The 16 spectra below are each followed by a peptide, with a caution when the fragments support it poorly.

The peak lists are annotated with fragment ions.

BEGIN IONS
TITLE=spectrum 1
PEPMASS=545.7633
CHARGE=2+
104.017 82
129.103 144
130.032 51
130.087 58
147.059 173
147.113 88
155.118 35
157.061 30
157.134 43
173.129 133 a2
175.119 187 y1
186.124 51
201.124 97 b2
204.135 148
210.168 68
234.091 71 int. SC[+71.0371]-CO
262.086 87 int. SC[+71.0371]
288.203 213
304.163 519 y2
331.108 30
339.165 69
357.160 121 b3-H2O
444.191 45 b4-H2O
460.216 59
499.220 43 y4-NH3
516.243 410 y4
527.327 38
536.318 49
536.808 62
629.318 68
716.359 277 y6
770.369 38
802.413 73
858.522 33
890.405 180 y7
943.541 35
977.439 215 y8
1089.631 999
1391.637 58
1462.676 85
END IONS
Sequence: ISC[+71.0371]SIPDER, probability 0.90

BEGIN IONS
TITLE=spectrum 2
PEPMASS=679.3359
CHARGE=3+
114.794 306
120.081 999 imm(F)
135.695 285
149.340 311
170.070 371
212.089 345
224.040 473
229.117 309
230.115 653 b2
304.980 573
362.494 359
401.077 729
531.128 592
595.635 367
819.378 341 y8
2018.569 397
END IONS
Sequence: TQDGGQIGIVTFANSDGLDK, probability 0.60

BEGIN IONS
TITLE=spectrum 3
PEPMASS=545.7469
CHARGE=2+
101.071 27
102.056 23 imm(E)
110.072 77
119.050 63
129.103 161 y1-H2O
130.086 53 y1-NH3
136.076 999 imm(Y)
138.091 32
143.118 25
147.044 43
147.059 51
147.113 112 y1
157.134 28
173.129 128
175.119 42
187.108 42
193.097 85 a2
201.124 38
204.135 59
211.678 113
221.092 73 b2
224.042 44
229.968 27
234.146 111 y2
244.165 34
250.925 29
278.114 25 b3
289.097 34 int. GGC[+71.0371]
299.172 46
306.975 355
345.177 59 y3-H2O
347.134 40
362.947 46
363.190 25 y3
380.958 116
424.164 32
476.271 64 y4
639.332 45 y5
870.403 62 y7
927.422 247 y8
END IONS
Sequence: YGGC[+71.0371]YLESK, probability 0.90

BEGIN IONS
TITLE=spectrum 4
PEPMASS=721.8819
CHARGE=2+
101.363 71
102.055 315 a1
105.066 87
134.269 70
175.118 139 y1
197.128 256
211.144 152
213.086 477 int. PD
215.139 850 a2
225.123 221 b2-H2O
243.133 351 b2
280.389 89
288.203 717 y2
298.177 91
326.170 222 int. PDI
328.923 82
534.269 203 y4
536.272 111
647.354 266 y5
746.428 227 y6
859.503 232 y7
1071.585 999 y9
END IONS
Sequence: ELEPDIVLMDIR, probability 0.99
Precursor error: +0.4 ppm; Share of listed intensity explained: 84%; Stretches of unproven order: E1-L2, P4-D5, M9-D10

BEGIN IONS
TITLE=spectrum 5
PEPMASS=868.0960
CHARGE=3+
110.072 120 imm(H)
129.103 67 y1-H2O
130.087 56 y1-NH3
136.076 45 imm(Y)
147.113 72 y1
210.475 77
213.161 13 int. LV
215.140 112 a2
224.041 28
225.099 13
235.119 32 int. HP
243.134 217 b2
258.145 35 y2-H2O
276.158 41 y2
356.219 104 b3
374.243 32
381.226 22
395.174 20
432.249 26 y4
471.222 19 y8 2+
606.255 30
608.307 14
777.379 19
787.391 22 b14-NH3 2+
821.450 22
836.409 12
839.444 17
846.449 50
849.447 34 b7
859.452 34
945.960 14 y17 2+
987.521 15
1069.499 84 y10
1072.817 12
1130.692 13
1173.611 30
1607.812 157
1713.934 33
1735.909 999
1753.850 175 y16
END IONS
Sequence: LELVQEHPPVYLDGAHNEEGVEK, probability 0.90
Precursor error: -1.9 ppm; Share of listed intensity explained: 44%; Stretches of unproven order: L1-E2, V4-E6, P8-D13, G14-A15, H16-E19, G20-V21

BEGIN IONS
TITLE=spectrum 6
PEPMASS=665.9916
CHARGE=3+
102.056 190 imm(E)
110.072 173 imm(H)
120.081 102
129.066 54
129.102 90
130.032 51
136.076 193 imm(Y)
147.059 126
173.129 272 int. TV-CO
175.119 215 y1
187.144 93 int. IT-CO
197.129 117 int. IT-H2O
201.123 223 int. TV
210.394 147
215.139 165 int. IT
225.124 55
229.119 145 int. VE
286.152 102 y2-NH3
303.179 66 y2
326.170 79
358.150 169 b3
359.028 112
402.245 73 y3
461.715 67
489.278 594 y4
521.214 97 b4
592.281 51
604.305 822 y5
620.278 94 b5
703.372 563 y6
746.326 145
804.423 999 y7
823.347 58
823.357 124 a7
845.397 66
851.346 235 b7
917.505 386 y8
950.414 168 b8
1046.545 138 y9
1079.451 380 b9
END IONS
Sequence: YGHYVGC[+71.0371]VEITVDSVQR, probability 0.90

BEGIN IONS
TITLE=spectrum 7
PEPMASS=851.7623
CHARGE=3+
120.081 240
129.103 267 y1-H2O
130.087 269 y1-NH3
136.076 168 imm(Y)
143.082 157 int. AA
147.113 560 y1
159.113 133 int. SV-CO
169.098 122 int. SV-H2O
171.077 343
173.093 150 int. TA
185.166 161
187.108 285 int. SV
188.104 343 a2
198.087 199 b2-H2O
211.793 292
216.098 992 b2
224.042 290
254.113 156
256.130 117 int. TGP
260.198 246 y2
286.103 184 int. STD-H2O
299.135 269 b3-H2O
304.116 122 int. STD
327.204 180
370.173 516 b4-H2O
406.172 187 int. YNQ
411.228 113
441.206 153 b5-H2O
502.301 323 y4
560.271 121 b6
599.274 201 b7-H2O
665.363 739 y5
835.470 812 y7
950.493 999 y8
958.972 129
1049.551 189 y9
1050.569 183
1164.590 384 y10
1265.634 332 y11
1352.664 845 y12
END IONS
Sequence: NTTAATGPVTTSVSTDVDGIYNQIK, probability 0.99
Precursor error: +1.8 ppm; Share of listed intensity explained: 83%; Stretches of unproven order: N1-T2, T3-T6, G7-V13, G19-I20, N22-Q23

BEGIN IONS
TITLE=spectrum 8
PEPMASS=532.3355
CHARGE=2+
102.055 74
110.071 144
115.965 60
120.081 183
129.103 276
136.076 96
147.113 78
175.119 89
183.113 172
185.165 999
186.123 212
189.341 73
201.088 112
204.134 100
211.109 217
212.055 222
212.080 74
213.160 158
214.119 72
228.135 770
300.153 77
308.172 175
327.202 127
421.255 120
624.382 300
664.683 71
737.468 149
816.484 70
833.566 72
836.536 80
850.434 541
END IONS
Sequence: not identified

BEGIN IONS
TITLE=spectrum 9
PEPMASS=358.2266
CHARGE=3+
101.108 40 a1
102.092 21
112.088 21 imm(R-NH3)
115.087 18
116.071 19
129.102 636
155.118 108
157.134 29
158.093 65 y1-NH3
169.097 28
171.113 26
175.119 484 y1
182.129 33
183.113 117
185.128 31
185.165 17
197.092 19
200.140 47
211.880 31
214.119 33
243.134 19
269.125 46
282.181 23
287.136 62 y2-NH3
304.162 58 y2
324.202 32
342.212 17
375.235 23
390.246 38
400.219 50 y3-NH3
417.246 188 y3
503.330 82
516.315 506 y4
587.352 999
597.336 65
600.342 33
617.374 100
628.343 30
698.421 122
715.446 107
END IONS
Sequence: KQLVSVIER via the M+1 peak, probability 0.20; KLGWKVVSR, probability 0.15
More than one sequence is compatible with the scan.

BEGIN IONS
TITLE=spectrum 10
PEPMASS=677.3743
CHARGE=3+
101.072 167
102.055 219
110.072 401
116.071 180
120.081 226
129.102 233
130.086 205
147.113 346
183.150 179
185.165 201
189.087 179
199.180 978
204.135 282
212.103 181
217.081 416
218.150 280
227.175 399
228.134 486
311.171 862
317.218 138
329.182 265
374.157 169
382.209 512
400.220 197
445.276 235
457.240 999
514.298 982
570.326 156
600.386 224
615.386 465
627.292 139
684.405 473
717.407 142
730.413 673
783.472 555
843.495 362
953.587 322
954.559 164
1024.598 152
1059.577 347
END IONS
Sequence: none found

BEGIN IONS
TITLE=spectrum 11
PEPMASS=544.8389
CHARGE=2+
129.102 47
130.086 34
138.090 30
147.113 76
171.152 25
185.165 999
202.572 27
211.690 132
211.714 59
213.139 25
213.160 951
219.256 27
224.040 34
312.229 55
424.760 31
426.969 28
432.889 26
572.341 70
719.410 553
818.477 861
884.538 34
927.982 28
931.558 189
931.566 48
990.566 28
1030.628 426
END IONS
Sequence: no peptide assigned

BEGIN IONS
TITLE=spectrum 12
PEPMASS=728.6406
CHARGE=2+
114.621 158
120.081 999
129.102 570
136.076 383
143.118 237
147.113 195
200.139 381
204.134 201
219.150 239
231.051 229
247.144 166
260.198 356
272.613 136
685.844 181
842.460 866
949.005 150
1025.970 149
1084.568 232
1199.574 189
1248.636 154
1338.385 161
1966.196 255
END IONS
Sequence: unassigned

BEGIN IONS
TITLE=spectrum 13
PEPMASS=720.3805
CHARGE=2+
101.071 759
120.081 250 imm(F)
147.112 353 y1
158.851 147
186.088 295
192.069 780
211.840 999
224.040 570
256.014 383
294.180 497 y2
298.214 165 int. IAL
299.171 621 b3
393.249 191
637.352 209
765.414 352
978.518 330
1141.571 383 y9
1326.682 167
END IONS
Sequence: NIALENFKESFK, probability 0.30

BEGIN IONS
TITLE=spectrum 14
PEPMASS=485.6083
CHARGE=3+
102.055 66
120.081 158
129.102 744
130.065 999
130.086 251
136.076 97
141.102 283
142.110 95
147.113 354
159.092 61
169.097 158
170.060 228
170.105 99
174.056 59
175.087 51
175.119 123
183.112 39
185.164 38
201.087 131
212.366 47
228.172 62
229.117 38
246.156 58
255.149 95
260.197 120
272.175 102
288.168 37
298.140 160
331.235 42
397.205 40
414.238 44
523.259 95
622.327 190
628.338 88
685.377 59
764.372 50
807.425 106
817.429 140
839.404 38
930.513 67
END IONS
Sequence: unassigned

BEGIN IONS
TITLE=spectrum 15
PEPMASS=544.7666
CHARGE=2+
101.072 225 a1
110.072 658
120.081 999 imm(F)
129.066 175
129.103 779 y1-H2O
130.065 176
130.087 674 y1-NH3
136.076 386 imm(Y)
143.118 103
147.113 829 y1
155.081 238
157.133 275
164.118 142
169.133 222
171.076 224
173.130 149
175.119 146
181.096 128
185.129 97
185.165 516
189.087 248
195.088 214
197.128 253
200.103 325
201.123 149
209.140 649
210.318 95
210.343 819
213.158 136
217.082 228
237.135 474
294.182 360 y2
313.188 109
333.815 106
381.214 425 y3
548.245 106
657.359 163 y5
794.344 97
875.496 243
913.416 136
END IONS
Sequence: QSTDYISFK, probability 0.80

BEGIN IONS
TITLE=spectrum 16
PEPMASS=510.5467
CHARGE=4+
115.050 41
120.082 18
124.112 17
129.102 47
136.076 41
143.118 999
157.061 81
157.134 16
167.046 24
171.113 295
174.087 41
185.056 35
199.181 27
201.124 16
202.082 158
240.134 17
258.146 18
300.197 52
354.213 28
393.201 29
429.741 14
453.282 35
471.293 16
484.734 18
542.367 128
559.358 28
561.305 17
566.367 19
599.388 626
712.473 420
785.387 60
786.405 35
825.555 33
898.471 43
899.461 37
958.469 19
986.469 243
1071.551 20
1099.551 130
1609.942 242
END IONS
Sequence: no confident match

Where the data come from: This one is from Bacillus subtilis subsp. subtilis str. 168. Proteolytic enzyme: trypsin. The mass spectrometer was Q Exactive.